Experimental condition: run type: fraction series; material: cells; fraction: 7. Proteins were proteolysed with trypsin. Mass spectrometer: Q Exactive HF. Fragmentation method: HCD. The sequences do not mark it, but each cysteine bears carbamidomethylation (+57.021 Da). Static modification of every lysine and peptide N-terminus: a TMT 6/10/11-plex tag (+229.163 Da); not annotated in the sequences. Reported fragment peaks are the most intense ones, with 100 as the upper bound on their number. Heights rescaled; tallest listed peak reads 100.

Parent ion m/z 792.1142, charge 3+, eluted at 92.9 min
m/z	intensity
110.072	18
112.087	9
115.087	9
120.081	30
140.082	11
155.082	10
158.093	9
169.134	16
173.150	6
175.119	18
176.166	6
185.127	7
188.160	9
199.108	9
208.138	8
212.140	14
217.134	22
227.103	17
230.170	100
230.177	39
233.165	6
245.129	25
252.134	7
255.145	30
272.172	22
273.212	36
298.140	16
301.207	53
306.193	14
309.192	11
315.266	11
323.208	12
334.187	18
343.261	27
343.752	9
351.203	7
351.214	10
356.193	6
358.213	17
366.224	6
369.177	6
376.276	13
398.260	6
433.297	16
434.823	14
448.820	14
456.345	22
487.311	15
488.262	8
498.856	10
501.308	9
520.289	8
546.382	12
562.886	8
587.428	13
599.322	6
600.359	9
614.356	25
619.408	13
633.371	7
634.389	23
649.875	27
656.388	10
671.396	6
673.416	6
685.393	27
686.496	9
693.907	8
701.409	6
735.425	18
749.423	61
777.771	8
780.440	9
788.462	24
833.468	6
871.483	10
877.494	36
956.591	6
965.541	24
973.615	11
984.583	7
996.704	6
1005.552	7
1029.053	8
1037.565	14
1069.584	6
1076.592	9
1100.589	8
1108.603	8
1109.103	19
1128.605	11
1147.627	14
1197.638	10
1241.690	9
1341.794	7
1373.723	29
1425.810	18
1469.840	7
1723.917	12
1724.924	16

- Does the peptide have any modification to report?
  No, there is none to report.

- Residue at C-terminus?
  Arginine (R).

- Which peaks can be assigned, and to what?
  175.119 [y1+ +R], 272.172 [y2+ +P], 520.289 [y4+ +FT], 633.371 [y5+ +L], 780.440 [y6+ +F], 877.494 [y7+ +P], 1005.552 [y8+ +Q], 1076.592 [y9+ +A], 1147.627 [y10+ +A], 1373.723 [y12+ +PE], 1723.917 [y16+], 1037.565 [y19++ +PPR], 301.207 [b1+ +A], 398.260 [b2+ +P], 501.308 [b8++], 614.356 [b10++ +PE], 649.875 [b11++ +A], 685.393 [b12++ +A], 749.423 [b13++ +Q], 871.483 [b15++ +PF], 158.093 [y1-NH3+], 255.145 [y2-NH3+], 356.193 [y3-NH3+], 252.134 [y4-NH3++], 1029.053 [y19-NH3++], 634.389 [b4-NH3+], 366.224 [b5-NH3++], 788.462 [b6-NH3+], 984.583 [b8-NH3+], 1724.924 [b15-NH3+], 273.212 [a1+], 155.082 [int(PG)], 199.108 [int(TP)], 217.134 [int(PF-CO)], 227.103 [int(PE)], 245.129 [int(PF)], 298.140 [int(PEA)], 351.203 [int(PGPV)], 351.214 [int(PPR)], 358.213 [int(PFL)], 369.177 [int(PEAA)], 112.087 [R-NH3 immonium], 120.081 [F immonium], 230.170 [whole tag]

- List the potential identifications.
  APPRPGPVPEAAQPFLFTPR (very high)

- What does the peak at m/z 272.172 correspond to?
  The peak at m/z 272.172 is assigned to y2+, which represents the last 2 residues (PR), charge 1+.

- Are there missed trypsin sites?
  Missed cleavages: none.

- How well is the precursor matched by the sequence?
  A theoretical m/z of 792.1126 puts the error at +2.0 ppm.

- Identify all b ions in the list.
  b1, b2, b8, b10, b11, b12, b13 and b15.